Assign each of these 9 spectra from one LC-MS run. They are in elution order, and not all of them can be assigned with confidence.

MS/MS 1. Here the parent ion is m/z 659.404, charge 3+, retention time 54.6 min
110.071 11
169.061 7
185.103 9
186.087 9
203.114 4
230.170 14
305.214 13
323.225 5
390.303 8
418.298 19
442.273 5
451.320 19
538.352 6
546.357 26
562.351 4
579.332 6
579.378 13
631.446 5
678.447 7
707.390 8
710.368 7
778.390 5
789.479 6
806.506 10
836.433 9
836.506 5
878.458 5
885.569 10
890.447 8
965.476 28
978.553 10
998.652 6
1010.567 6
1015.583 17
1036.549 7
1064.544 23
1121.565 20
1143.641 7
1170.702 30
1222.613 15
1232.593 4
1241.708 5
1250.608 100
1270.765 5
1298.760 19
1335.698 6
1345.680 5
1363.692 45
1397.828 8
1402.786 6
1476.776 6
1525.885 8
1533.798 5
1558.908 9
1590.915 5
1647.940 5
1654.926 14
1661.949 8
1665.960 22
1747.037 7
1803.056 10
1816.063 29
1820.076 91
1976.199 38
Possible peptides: unidentified

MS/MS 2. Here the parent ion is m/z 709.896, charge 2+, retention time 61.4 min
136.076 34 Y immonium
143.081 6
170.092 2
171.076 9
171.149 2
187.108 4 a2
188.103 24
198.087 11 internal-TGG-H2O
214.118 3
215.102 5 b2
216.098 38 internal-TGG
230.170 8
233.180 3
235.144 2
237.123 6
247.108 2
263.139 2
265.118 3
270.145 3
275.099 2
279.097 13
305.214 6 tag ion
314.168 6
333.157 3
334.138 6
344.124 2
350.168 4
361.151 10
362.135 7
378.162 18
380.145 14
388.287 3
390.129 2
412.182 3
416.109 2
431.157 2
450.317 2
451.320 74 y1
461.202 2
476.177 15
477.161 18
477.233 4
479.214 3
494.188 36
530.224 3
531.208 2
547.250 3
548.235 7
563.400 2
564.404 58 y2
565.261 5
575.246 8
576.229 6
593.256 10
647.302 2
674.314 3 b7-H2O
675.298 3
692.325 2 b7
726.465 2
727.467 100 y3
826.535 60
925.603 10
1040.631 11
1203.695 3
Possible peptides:
* [Acetyl]-ATGGYSLYLK[TMTpro] | 35%

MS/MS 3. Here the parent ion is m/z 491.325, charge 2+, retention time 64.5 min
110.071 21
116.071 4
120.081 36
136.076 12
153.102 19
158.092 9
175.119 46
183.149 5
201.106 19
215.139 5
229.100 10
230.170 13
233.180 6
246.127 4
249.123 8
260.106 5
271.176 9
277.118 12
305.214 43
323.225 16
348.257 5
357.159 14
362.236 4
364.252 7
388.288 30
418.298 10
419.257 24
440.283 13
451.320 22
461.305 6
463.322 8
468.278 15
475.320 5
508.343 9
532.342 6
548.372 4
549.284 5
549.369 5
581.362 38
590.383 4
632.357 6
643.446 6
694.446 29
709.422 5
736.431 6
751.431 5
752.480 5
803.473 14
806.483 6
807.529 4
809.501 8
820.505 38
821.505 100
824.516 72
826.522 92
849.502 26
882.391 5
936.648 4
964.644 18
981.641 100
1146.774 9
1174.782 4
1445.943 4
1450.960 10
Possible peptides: none found

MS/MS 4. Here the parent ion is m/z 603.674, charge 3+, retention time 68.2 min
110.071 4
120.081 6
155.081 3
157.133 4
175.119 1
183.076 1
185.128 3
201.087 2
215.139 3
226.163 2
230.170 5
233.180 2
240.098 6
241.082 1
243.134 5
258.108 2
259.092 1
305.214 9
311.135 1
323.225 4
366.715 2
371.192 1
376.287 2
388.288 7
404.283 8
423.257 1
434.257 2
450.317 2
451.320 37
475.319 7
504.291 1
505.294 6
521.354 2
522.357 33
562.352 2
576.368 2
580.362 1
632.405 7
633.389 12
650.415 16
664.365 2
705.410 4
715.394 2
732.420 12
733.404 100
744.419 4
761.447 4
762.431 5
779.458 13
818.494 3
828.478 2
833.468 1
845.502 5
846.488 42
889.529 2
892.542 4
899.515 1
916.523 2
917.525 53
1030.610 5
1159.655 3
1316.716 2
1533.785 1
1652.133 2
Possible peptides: unknown

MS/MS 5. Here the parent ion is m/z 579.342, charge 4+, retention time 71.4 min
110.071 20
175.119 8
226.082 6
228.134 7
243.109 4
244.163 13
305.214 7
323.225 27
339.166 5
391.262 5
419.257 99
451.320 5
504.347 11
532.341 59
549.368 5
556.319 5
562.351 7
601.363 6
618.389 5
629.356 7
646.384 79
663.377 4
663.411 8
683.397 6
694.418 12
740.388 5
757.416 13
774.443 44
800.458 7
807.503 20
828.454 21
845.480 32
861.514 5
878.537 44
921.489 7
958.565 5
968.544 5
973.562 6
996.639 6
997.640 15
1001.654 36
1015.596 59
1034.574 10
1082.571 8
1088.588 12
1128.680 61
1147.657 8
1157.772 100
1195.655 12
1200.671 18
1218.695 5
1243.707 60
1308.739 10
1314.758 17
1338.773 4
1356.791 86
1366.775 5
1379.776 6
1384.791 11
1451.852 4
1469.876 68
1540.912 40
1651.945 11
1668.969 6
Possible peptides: no reliable match

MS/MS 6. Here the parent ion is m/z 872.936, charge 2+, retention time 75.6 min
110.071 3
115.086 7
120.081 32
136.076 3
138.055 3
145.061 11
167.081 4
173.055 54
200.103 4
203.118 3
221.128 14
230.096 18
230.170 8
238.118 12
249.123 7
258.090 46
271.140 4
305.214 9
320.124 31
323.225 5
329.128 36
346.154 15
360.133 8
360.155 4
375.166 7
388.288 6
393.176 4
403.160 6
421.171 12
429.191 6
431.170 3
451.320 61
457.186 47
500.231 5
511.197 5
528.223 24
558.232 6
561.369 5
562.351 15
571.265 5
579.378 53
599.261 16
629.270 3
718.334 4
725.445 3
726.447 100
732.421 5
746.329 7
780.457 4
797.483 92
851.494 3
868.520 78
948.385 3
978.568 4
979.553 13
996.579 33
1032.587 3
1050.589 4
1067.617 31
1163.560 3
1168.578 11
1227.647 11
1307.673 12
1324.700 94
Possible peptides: unidentified

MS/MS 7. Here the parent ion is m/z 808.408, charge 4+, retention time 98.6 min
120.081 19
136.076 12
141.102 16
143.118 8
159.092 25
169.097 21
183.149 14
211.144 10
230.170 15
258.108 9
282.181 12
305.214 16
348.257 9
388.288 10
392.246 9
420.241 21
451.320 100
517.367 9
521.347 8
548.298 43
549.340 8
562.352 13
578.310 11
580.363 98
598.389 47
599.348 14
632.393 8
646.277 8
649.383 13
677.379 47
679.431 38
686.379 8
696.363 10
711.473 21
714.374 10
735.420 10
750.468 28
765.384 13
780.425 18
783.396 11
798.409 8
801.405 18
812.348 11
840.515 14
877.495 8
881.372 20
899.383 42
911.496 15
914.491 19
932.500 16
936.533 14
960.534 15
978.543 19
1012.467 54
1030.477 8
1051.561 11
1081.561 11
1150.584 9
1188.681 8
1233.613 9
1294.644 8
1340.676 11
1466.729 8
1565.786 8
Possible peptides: no reliable match

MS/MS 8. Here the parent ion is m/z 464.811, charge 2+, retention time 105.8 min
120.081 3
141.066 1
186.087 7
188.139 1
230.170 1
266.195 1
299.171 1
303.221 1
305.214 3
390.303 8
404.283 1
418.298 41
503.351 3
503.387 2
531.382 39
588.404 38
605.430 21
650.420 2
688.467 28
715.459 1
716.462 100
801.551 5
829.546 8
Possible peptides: unidentified

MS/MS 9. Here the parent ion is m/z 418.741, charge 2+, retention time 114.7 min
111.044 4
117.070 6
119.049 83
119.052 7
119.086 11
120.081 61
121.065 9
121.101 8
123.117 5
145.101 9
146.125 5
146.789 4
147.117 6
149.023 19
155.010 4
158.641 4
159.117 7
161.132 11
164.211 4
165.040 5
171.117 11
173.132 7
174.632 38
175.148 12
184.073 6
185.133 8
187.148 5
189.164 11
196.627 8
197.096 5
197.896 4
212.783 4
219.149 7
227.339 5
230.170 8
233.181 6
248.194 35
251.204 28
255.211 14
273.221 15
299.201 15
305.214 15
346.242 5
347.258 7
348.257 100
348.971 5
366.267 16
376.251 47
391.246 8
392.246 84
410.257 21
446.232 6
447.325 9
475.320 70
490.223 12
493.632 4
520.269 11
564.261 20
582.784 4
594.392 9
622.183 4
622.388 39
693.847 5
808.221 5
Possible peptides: no confident match

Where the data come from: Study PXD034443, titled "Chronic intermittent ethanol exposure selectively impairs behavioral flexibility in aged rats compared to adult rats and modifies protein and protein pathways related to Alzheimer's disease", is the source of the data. Sample species: Rattus norvegicus. Conditions of this sample: material: hippocampus; time: young adult (8 weeks old at start); tmt mix: ethanol gavage and water gavage rats; fraction: 20. Proteins were cut into peptides with trypsin. Acquisition instrument: Q Exactive HF.